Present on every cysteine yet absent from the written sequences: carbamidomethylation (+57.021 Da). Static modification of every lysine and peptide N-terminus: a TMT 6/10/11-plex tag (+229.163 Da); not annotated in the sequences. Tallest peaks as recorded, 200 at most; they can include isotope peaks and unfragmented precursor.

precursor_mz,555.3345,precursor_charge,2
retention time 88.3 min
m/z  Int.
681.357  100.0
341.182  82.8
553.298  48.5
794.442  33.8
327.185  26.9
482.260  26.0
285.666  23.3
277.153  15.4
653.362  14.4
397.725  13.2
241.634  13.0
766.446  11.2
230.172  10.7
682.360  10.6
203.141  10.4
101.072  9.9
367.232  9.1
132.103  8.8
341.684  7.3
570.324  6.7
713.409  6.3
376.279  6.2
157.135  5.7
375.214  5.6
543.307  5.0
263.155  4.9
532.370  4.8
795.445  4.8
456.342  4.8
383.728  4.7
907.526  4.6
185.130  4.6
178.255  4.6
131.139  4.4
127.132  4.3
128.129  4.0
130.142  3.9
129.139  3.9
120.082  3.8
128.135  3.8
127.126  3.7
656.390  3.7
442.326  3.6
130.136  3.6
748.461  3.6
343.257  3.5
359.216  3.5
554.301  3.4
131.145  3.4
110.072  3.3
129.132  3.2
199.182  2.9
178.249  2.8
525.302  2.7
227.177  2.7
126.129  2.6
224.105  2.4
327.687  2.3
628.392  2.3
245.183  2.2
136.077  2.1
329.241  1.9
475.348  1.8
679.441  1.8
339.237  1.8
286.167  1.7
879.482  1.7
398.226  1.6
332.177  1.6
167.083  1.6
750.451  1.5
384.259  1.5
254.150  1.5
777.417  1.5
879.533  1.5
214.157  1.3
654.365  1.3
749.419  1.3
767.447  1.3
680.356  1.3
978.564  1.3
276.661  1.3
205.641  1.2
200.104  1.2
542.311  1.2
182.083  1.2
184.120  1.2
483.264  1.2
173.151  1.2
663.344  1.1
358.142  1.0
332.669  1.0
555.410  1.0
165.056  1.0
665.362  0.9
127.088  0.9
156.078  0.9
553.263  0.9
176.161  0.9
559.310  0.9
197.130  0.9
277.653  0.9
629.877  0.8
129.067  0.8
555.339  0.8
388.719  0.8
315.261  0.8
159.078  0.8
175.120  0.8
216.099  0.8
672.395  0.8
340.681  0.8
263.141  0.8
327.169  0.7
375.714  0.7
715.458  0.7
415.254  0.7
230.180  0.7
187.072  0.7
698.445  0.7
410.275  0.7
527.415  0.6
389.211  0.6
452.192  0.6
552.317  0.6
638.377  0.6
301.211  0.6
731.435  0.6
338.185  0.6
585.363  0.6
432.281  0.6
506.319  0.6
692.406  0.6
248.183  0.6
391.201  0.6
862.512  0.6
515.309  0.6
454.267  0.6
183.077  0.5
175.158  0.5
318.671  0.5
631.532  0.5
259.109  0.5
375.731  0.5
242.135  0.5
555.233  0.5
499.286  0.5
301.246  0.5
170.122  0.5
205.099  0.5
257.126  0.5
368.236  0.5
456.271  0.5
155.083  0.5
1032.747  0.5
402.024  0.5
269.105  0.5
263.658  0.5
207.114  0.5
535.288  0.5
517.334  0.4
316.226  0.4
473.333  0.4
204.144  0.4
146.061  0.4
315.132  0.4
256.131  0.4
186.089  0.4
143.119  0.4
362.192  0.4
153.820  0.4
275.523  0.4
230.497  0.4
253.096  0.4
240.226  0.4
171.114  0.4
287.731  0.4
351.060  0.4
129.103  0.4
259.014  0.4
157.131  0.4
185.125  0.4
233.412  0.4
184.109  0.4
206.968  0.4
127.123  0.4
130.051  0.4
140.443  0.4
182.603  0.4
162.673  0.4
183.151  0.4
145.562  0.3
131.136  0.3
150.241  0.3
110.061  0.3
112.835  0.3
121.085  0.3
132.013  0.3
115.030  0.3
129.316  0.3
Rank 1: HDAQLLAL
Assignment confidence: very strong
Runners-up: none found
Calculated monoisotopic mass: 1108.6443 Da
Bonds covered: 7 of 7
From protein: Putative signal transduction protein with CBS and DRTGG domains (Dhaf_2409, B8FTK3)
Protein's organism: Desulfitobacterium hafniense
Cleavage: one end was not made by the enzyme
What each peak is: 681.357 (b4+), 341.182 (b4++), 553.298 (b3+), 794.442 (b5+), 482.260 (b2+), 653.362 (a4+), 397.725 (b5++), 766.446 (a5+), 230.172 (tag ion), 682.360 (b4+ isotope), 203.141 (y2+), 101.072 (immonium Q), 367.232 (b1+), 132.103 (y1+), 341.684 (b4++ isotope), 795.445 (b5+ isotope), 907.526 (b6+), 185.130 (y2-H2O+), 131.139 (reporter ion), 127.132 (reporter ion), 128.129 (reporter ion), 130.142 (reporter ion), 129.139 (reporter ion), 128.135 (reporter ion), 127.126 (reporter ion), 130.136 (reporter ion), 554.301 (b3+ isotope), 131.145 (reporter ion), 110.072 (immonium H), 129.132 (reporter ion), 199.182 (int LL-CO), 525.302 (a3+), 227.177 (int LL), 126.129 (reporter ion), 339.237 (a1+), 398.226 (b5++ isotope), 332.177 (b4-H2O++), 777.417 (b5-NH3+), 879.533 (a6+), 654.365 (a4+ isotope), 767.447 (a5+ isotope), 978.564 (b7+), 200.104 (int AQ), 483.264 (b2+ isotope), 663.344 (b4-H2O+), 332.669 (b4-NH3++), 388.719 (b5-H2O++), 159.078 (int DA-CO), 187.072 (int DA), 389.211 (b5-NH3++), 454.267 (b6++), 368.236 (b1+ isotope), 535.288 (b3-H2O+), 316.226 (y3+), 204.144 (y2+ isotope), 315.132 (int DAQ), 127.123 (reporter ion), 131.136 (reporter ion)

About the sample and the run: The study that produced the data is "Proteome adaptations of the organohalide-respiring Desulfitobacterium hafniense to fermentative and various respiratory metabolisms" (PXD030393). Taxonomy: Desulfitobacterium hafniense DCB-2. Conditions of this sample: strain: DCB-2; material: cells; extract: OFF-Gel peptide fraction; fraction: 04. Digest: trypsin. For these measurements the instrument was Orbitrap Fusion Lumos and fragmentation was done by HCD.